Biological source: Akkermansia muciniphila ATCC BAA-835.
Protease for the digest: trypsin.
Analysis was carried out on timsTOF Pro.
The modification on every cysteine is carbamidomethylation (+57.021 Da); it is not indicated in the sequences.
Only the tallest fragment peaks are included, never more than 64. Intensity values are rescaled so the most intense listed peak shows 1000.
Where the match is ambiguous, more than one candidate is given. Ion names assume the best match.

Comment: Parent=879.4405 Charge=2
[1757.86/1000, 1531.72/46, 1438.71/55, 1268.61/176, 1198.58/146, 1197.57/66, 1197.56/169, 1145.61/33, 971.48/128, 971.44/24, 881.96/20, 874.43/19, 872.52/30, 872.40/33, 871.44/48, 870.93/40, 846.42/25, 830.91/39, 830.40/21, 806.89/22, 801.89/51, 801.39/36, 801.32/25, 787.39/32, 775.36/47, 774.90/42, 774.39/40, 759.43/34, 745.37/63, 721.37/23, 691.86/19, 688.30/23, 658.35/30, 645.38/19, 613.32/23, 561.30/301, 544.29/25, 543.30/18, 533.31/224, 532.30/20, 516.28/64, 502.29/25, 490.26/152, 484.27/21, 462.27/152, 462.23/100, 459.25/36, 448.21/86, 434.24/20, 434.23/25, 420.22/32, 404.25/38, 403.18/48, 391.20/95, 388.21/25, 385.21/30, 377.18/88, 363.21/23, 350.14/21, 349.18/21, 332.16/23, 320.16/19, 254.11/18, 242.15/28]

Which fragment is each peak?
ion	m/z
b3	320.16
internal SML	332.16
a4	349.18
b4	377.18
internal GYGI	391.20
a5	462.27
b5	490.26
a6	533.31
b6-H2O	543.30
b6	561.30
b7	658.35
y6	775.36
b8	787.39
y14(2+)	801.39
y14(2+) isotope	801.89
p-NH3(2+)	870.93
y7	874.43
y8	971.48
y10	1197.57
y11	1268.61
y13	1438.71
p	1757.86

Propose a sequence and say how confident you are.
VGYGIAPEPVCSMLHK
Estimated probability: 0.99

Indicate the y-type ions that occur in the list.
y6, y7, y8, y10, y11, y13 and y14.

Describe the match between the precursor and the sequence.
m/z (calc) = 879.4393; error = +1.4 ppm.

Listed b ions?
b3, b4, b5, b6, b7 and b8.

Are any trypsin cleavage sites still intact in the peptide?
Missed cleavages: none.